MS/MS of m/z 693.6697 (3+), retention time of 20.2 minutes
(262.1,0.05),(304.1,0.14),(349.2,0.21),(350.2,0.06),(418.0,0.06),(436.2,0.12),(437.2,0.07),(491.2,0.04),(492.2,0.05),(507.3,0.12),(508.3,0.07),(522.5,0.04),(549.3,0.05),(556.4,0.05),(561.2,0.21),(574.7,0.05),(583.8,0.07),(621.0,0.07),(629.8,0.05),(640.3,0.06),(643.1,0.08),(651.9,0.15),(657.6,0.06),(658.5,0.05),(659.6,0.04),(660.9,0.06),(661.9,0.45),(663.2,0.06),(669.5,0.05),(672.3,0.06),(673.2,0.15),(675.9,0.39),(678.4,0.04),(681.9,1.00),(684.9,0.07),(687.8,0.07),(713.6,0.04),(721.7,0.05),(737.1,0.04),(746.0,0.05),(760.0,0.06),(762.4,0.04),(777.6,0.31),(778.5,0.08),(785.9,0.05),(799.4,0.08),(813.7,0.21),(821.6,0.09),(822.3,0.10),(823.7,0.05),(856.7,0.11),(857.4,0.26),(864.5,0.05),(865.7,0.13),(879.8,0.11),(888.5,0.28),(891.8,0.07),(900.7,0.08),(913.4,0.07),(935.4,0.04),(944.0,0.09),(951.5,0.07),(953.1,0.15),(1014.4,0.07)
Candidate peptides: {"(tmt)-VYGIDSSNTNTHGAEER": "secure, 99%"}
PTMs: a TMT 6/10/11-plex tag on the N-terminus | Chemical formula: C83[13C]4H136N25[15N]O33 | Explained intensity: 26% | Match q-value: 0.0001 | Observed mass: 2077.987 Da
Annotated peaks: 304.1 y2, 549.3 b3, 561.2 y5, 643.1 y12-H2O²⁺, 651.9 y12²⁺, 760.0 b12²⁺, 777.6 b5, 778.5 b5 13C, 799.4 y7, 864.5 b6, 888.5 b15²⁺, 913.4 y8, 944.0 b16-H2O²⁺, 951.5 b7, 953.1 b16²⁺, 1014.4 y9

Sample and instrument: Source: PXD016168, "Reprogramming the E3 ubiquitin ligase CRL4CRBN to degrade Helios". Sample organism: Homo sapiens. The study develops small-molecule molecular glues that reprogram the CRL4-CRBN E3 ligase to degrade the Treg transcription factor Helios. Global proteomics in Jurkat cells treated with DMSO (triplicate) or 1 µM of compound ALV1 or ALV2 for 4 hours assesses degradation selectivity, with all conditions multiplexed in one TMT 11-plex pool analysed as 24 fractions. Sample conditions: run type: fraction series; strain: Jurkat; material: cells; health: T-cell acute lymphoblastic leukemia cell line; time: 4 hours; tmt channels: vehicle (DMSO) x3, ALV1 1 µM, ALV2 1 µM; fraction: 3. Cleavage enzyme: trypsin. Instrument: Orbitrap Fusion Lumos; fragmentation: CID. Low-resolution MS/MS; allow 0.5 m/z on fragment masses.